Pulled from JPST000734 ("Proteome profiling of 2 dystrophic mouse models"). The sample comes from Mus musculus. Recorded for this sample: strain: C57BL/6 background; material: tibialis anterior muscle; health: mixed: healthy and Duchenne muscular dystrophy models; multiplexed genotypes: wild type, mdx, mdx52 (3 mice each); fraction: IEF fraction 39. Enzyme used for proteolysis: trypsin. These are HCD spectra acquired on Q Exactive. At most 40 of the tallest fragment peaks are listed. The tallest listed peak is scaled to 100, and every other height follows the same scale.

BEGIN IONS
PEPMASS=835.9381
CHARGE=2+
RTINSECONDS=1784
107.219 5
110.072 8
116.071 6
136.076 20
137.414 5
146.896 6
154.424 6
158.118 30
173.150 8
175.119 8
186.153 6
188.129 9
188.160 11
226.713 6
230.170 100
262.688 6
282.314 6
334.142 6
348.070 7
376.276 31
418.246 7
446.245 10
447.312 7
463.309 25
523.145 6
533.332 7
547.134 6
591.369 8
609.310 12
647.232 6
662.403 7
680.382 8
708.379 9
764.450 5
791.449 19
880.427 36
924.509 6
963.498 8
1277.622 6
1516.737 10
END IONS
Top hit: unknown
Neutral mass: 1669.862 Da